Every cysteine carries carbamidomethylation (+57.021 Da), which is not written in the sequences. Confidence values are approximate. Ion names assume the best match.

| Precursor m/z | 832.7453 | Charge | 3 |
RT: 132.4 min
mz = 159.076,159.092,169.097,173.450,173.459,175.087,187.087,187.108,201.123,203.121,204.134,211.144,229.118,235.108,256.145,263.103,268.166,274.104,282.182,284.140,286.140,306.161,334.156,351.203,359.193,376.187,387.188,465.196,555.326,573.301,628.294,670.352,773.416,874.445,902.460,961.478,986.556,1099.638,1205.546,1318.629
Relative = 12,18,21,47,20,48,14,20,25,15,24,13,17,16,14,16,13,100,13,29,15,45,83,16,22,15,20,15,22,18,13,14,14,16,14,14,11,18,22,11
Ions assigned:
b3: 274.104
y11: 1205.546
a4: 359.193
y5: 555.326
b4: 387.188
y8: 874.445
internal-GDI: 286.140
internal-IDF: 376.187
y9: 961.478
y6: 670.352
b2: 159.076
y12: 1318.629
Top hit: TGDIIDFITTTIDESGFN[+0.9840]GHLTK
Probability: 90%
Theoretical neutral mass: 2495.2068 Da
Bond coverage: 9 of 22
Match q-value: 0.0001
Protein: Cell division protein FtsA (ftsA, D5RBA7)
Measured neutral mass: 2495.214 Da

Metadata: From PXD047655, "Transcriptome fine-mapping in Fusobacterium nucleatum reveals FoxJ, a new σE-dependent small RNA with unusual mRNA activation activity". The sample was taken from Fusobacterium nucleatum subsp. nucleatum ATCC 23726. Experimental condition: strain: ATCC 23726; material: cells; genome: NZ_CP028109.1. The proteins were cleaved with trypsin. The peptide ions were fragmented by HCD; the mass spectrometer was Orbitrap Fusion.